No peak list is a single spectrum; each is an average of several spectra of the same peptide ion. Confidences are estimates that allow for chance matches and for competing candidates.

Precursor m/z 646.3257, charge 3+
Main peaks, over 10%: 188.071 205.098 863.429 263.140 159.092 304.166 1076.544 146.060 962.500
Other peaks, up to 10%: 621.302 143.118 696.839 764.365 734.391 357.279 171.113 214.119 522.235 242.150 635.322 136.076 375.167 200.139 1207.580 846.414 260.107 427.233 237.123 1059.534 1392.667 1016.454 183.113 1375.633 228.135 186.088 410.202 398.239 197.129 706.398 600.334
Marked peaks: 205.098 y1 | 304.166 y2 | 197.129 b2 | 621.302 b5 | 734.391 b6 | 863.429 b7 | 962.500 b8 | 1076.544 b9 | 1207.580 b10 | 1392.667 b12 | 846.414 b7-NH3 | 1375.633 b12-NH3 | 706.398 a6 | 143.118 GI-CO internal | 171.113 GI internal | 186.088 QG internal | 200.139 QV-CO internal | 214.119 VN internal | 228.135 QV internal | 242.150 IQ internal | 260.107 MQ internal | 375.167 PYN internal | 398.239 GIQV internal | 427.233 QGIQ internal | 522.235 PYNF internal | 635.322 PYNFL internal | 764.365 PYNFLE internal | 136.076 immonium Y | 159.092 immonium W
Matches:
1. VPYNFLEVNMQGIQVW [secure, 99%]
Modifications: none; Share of listed intensity explained: 58%; Cleavages seen: 10 of 15; Residues whose order the peaks leave open: V1-P2, Y3-F5, Q11-G12, I13-Q14

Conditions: Biological source: Escherichia coli. Dissociation method: HCD.